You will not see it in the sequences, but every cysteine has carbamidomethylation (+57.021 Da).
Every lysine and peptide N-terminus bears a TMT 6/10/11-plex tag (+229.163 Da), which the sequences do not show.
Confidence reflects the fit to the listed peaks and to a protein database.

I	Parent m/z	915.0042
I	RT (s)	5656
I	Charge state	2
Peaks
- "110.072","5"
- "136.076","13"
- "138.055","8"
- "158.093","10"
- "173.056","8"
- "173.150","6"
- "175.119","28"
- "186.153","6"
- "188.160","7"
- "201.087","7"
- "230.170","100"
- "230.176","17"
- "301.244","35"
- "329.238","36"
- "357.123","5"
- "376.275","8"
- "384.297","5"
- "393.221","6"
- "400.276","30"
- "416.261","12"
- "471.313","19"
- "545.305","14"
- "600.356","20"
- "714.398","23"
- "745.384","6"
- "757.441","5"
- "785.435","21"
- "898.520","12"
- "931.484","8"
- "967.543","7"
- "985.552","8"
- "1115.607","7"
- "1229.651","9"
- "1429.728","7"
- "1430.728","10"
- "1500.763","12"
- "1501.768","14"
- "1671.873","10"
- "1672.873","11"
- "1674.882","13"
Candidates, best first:
- VAAENALSVAEEQIR, 99%
Elemental formula: C75[13C]4H134N21[15N]O27
Calculated mass: 1827.9893 Da
Bonds covered: 12 of 14
Protein match: Golgin subfamily B member 1 (GOLGB1, Q14789)
Species: Homo sapiens
Order not shown by the fragments: A10-E11, Q13-I14
Annotation: y_1-NH3 at 158.093 | y_1 at 175.119 | int. AE at 201.087 | tag ion at 230.170 | a_1 at 301.244 | b_1 at 329.238 | b_2 at 400.276 | y_3 at 416.261 | b_3 at 471.313 | y_4 at 545.305 | b_4 at 600.356 | b_5 at 714.398 | y_6 at 745.384 | a_6 at 757.441 | b_6 at 785.435 | b_7 at 898.520 | y_8 at 931.484 | b_8-H2O at 967.543 | b_8 at 985.552 | y_10 at 1115.607 | y_11 at 1229.651 | y_13 at 1429.728 | y_13 13C at 1430.728 | y_14 at 1500.763 | y_14 13C at 1501.768

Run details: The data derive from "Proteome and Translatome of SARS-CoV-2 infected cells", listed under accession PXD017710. This one is from Homo sapiens. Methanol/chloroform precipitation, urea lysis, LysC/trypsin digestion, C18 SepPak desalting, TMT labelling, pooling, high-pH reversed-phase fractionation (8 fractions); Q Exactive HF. Recorded for this sample: run type: fraction series; material: cells; fraction: 2. Protein digestion was performed with trypsin. MS2 spectra: HCD, acquired on Q Exactive HF.